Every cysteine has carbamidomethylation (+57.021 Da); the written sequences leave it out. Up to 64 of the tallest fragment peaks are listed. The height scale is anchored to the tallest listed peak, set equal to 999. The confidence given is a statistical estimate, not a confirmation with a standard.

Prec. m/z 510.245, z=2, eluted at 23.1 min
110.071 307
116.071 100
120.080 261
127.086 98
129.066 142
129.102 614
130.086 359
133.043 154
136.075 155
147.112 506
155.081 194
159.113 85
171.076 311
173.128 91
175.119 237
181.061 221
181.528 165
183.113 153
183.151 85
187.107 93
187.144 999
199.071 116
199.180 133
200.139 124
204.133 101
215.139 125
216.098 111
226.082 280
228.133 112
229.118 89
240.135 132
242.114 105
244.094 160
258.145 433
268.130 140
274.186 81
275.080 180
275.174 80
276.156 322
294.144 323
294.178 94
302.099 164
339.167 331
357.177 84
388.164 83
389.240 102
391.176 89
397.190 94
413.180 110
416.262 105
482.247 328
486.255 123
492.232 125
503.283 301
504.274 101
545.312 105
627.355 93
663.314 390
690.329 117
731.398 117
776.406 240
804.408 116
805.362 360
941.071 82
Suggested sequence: ENLCNLEK
Certainty: 99%
Formula: C41H70N12O16S | Bond coverage: 6 of 7 | Taxon: Mus musculus | Observed mass: 1018.475 Da | Order not fixed by the main ion series: E1-N2
Marked peaks: y(1)-18 at 129.102 | y(1) at 147.112 | y(2)-18 at 258.145 | y(5) at 663.314 | y(1)-17 at 130.086 | b(3)-18 at 339.167 | y(2) at 276.156 | y(4) at 503.283 | b(2)-18 at 226.082 | y(6) at 776.406 | b(2) at 244.094 | immonium C(cam) at 133.043 | y(4)-17 at 486.255 | a(2) at 216.098 | y(3) at 389.240 | b(3) at 357.177 | int. NLC at 388.164

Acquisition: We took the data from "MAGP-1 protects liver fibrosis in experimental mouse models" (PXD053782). Organism of origin: Mus musculus. Sample conditions: material: liver extracellular matrix scaffold; genotype: wild type (Mfap2+/+ littermate); treatment: carbon tetrachloride (CCl4) injection; time: 8 weeks of CCl4; extract: decellularized insoluble matrix, in-solution digest. Proteins were proteolysed with trypsin. MS/MS on LTQ Orbitrap Elite, fragmentation by HCD.